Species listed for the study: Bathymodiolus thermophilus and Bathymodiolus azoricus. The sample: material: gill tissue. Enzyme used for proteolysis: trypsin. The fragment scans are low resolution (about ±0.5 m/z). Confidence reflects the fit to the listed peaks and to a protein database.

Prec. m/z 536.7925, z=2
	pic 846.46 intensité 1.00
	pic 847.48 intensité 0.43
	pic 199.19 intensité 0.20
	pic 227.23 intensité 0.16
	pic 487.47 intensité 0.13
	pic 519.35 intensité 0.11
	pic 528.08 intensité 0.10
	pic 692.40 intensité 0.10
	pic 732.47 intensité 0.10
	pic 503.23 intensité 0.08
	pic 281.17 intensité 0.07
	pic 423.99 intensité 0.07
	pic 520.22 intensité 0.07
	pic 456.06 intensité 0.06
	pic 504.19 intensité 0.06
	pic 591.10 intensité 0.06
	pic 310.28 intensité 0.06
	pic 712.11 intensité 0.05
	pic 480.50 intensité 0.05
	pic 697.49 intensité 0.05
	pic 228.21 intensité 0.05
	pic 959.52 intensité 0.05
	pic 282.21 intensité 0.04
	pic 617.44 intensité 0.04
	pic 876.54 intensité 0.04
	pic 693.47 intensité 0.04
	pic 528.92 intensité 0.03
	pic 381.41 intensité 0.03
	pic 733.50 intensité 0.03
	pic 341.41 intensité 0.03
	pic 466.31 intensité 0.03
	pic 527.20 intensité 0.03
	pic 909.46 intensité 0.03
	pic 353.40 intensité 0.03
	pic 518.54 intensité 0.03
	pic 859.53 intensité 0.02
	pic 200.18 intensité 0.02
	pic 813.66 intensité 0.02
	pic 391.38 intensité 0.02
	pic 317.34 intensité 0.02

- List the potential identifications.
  {"IINDNWGLK": "99%"}

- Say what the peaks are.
  317.34 y3; 503.23 y4; 617.44 y5; 732.47 y6; 846.46 y7; 423.99 y7++; 959.52 y8; 480.50 y8++; 227.23 b2; 341.41 b3; 909.46 b8-NH3; 199.19 a2; 528.08 precursor-H2O++; 733.50 y6 13C; 847.48 y7 13C

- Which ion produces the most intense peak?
  The ion observed at m/z 846.46 is y7. It represents the last 7 residues (NDNWGLK), charge 1+.

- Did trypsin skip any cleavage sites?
  No.